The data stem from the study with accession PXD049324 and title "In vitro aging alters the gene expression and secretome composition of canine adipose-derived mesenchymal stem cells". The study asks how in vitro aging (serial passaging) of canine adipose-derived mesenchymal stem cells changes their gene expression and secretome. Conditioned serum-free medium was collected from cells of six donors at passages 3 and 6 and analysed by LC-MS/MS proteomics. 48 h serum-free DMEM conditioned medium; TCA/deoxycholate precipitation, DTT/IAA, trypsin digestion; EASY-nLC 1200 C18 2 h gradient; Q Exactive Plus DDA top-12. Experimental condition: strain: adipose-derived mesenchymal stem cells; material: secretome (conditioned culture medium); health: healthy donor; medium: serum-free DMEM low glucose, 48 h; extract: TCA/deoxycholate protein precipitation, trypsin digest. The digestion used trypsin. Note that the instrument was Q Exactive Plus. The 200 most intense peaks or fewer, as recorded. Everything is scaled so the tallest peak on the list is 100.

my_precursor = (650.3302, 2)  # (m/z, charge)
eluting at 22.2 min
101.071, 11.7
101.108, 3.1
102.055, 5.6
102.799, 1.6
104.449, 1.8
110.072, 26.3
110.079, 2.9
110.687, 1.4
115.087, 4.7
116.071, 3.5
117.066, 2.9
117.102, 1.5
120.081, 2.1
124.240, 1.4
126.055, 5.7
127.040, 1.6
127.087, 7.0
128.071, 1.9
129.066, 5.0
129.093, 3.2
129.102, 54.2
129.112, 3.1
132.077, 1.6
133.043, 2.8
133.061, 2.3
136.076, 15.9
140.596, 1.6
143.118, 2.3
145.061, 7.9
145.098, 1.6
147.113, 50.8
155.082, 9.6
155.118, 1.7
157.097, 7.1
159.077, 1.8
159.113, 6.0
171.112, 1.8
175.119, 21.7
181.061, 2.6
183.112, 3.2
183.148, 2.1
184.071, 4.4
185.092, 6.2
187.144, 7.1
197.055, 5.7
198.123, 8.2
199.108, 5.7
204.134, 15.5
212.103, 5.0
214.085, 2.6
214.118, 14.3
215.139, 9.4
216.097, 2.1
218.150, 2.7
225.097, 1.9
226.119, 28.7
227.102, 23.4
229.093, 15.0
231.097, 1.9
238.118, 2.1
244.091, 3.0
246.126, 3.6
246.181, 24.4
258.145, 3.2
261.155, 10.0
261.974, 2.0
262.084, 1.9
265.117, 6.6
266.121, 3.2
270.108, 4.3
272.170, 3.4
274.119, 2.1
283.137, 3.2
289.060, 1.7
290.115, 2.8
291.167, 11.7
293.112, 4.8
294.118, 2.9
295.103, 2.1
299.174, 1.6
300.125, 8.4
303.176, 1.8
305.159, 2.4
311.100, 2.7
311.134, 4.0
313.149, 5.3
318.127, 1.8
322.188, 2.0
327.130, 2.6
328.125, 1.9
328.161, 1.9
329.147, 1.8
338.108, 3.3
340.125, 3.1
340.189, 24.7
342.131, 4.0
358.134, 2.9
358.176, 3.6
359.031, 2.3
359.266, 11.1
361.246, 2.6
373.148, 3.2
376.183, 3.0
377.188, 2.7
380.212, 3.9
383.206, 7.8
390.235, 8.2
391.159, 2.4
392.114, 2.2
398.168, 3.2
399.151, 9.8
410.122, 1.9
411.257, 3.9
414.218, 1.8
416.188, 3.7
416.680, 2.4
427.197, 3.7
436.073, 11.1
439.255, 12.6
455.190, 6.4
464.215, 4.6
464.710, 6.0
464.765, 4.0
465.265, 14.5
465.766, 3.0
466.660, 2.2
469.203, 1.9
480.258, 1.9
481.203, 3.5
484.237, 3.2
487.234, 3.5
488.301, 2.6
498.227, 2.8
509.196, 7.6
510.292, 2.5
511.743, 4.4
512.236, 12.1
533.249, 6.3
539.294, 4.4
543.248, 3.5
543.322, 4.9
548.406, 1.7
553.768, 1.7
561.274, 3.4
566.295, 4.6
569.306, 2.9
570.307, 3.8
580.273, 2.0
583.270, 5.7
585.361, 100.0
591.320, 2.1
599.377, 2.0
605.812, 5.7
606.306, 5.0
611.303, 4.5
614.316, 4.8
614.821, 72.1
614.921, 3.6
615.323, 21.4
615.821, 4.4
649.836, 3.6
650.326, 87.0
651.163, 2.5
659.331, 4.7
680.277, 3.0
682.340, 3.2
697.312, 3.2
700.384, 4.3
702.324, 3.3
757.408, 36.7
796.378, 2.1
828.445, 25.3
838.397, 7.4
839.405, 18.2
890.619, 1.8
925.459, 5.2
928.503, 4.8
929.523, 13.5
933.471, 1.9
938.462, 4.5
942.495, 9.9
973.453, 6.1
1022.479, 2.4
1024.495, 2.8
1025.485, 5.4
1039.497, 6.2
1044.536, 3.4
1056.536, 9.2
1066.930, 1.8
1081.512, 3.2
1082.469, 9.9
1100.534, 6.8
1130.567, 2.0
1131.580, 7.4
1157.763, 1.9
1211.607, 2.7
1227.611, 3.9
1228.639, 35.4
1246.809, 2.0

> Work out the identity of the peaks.
585.361 y5+, 650.326 prec++, 129.102 y1-H2O+, 147.113 y1+, 757.408 y7+, 226.119 b3-H2O+, 828.445 y8+, 340.189 int PEI, 246.181 y2+, 439.255 int PEIV, 359.266 y3+, 942.495 y9+, 399.151 int GDPE, 1056.536 y10+, 145.061 b2+, 455.190 b5-NH3+, 1039.497 y10-NH3+, 102.055 Imm-E, 925.459 y9-NH3+, 700.384 y6+, 270.108 int GDP, 342.131 int DPE, 358.176 b4+, 543.248 b6+, 101.108 Imm-K, 244.091 int AGD, 358.134 int NAGD, 117.066 a2+, 569.306 y11-H2O++, 488.301 y4+, 328.161 int VNN

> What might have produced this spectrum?
GSVNNAGDPEIVK [0.99]

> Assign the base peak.
m/z 585.361 is due to y5+, that is, the last 5 residues (PEIVK), charge 1+.

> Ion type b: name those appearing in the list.
b2, b4 and b6.

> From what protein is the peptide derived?
Nardilysin (NRDC, A0A8C0MU22), residues 94 to 106.

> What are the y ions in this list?
y1, y2, y3, y4, y5, y6, y7, y8, y9 and y10.